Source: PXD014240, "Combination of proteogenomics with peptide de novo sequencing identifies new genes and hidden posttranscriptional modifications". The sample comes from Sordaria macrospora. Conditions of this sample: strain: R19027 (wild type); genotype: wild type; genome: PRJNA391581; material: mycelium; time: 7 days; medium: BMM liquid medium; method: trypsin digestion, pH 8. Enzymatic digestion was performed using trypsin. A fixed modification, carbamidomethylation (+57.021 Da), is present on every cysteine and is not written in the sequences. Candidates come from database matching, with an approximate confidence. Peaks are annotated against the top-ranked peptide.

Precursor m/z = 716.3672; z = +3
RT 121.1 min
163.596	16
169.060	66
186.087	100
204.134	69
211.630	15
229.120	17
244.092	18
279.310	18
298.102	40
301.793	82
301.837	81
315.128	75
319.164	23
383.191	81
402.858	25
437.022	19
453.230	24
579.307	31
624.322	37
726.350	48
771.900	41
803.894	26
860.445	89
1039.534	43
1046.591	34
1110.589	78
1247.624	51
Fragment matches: 169.060 is b_2-17 | 186.087 is b_2 | 204.134 is y_2 | 229.120 is internal LD | 244.092 is internal NE | 298.102 is b_3-17 | 315.128 is b_3 | 319.164 is y_3 | 453.230 is internal IMHA | 579.307 is y_5 | 624.322 is y_11^2 | 726.350 is y_6 | 771.900 is y_14-64^2 | 803.894 is y_14^2 | 860.445 is y_15^2 | 1039.534 is y_9 | 1046.591 is y_10-64 | 1110.589 is y_10 | 1247.624 is y_11
Putative peptide: ANELLDIMHATLVM[Oxidation]LFDGK
How sure: very high
Elemental formula: C95H155N23O29S2 | Calculated mass: 2146.0802 Da | Matched intensity: 73% | Backbone bonds with an ion: 11 of 18 | Observed mass: 2146.080 Da